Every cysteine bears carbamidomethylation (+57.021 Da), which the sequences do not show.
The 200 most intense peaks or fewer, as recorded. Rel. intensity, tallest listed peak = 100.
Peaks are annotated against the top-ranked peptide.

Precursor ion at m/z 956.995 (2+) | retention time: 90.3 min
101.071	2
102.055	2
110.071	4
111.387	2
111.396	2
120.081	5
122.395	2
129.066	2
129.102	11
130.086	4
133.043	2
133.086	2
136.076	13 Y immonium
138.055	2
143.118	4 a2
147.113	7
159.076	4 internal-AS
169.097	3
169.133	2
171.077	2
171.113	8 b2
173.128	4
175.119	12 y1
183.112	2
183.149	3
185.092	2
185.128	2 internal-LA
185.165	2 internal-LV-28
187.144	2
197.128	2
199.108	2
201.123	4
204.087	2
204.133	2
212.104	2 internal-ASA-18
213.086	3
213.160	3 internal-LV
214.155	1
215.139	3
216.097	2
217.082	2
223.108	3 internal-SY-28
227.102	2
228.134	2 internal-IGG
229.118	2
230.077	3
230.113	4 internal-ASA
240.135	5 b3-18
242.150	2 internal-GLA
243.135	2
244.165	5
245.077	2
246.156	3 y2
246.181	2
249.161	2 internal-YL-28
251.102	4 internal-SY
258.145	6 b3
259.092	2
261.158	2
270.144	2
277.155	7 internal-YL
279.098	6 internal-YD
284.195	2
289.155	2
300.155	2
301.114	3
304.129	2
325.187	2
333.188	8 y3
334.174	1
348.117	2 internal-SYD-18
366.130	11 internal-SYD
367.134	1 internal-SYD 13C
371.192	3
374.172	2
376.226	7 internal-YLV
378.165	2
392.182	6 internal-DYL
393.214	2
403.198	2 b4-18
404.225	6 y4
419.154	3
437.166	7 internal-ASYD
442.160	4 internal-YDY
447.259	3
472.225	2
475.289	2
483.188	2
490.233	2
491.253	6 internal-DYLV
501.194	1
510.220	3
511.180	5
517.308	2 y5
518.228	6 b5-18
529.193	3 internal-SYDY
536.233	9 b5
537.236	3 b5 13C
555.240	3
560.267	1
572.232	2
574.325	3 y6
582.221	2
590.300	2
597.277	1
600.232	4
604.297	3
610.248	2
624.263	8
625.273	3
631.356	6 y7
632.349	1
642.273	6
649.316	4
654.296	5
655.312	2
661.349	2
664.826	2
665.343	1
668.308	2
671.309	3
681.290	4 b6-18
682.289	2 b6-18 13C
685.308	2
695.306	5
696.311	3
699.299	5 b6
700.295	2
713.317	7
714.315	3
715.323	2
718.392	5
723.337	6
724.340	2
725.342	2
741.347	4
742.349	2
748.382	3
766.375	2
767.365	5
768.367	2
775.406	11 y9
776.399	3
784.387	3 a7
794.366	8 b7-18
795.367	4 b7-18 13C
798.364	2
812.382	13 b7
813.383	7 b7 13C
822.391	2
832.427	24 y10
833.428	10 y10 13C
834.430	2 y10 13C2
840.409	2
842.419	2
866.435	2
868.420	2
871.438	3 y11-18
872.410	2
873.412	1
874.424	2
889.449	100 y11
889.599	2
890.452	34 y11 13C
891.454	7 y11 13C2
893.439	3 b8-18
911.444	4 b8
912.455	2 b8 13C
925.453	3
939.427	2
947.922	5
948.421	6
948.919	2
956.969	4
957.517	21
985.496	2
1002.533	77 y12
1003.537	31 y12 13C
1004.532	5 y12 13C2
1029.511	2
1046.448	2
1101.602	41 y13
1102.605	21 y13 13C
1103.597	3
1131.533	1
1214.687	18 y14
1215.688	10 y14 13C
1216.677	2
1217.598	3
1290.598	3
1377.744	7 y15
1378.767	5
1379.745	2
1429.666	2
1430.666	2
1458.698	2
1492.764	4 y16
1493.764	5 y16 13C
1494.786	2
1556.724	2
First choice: VASYDYLVIGGGSGGLASAR (confident)
Share of listed intensity explained: 64%
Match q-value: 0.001
Neutral mass: 1911.975 Da
Cleavage: one end was not made by the enzyme

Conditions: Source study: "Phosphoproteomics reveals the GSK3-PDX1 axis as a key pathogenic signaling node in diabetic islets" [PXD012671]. Organisms in this study: Homo sapiens and Mus musculus. Recorded for this sample: material: pancreatic islets. Enzyme: trypsin. The instrument was Q Exactive, and the fragmentation method was HCD.